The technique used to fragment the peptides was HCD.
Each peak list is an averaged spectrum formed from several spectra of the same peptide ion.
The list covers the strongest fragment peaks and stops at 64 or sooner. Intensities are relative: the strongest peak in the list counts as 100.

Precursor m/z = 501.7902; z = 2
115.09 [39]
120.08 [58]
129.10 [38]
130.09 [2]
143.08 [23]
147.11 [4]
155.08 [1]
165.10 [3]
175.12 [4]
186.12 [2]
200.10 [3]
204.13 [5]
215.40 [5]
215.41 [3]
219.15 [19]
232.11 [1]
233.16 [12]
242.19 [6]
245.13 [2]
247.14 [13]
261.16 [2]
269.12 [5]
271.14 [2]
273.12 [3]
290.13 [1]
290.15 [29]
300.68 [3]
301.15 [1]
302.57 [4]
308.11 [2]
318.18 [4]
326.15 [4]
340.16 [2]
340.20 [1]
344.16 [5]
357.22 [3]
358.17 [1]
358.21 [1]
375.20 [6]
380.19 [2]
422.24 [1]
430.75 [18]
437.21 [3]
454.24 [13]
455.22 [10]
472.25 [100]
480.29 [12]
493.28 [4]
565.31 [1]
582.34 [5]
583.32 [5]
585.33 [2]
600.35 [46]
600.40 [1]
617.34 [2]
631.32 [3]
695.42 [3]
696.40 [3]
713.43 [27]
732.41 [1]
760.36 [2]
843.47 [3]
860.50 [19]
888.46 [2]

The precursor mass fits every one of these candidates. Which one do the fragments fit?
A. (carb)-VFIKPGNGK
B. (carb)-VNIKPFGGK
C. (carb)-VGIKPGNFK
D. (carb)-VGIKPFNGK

Answer A: (carb)-VFIKPGNGK.

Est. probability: 0.99
Peak assignments:
- 115.09: a1
- 120.08: immonium F
- 129.10: y1-H2O
- 130.09: y1-NH3
- 143.08: b1
- 147.11: y1
- 155.08: int. PG
- 186.12: y2-H2O
- 204.13: y2
- 233.16: int. FI-CO
- 242.19: int. IK
- 261.16: int. FI
- 269.12: int. PGN
- 290.15: b2
- 300.68: y6(2+)
- 301.15: y3-NH3
- 318.18: y3
- 326.15: int. PGNG
- 357.22: y7(2+)
- 358.17: y4-NH3
- 375.20: y4
- 422.24: y8-NH3(2+)
- 430.75: y8(2+)
- 455.22: y5-NH3
- 472.25: y5
- 493.28: parent-NH3(2+)
- 583.32: y6-NH3
- 600.35: y6
- 696.40: y7-NH3
- 713.43: y7
- 843.47: y8-NH3
- 860.50: y8